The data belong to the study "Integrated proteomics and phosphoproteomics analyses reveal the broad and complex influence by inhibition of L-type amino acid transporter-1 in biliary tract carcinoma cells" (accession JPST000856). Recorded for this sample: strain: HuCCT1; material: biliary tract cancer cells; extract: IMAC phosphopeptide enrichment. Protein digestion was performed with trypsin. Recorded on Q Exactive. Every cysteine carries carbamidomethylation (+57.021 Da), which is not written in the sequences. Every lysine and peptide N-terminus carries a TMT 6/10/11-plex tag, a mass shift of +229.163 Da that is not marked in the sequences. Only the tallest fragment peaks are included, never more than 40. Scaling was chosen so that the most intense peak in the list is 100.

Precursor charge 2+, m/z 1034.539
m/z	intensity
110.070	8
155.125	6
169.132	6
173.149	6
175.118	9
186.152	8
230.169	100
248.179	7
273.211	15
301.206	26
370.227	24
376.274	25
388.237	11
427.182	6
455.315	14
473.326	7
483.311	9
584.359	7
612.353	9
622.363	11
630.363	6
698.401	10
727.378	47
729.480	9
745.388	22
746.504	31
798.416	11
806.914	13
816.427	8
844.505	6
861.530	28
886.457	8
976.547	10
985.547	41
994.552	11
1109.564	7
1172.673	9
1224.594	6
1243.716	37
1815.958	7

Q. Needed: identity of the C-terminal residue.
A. The residue is lysine (K).

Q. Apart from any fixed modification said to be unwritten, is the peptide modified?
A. Yes, list phosphorylation on S2.

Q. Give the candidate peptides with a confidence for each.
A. AS[Phospho]LEDAPVDDLTRK - 99%

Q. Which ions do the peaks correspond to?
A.
376.274  y1 +K
746.504  y4 +LTR
861.530  y5 +D
1172.673  y8 +PVD
1243.716  y9 +A
622.363  y9^2
301.206  b1 +A
729.480  y4-17
844.505  y5-17
370.227  b2-98
483.311  b3-98
612.353  b4-98
727.378  b5-98
798.416  b6-98
1109.564  b9-98
1224.594  b10-98
273.211  a1
985.547  parent-98^2
427.182  int PVDD
230.169  tag ion

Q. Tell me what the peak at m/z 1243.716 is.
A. m/z 1243.716 is y9: the last 9 residues (APVDDLTRK), charge 1+.

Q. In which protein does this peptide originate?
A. Zinc finger CCCH-type antiviral protein 1 (ZC3HAV1, Q7Z2W4), residues 283 to 296.

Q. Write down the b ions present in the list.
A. b1.

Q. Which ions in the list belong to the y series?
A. y1, y4, y5, y8 and y9.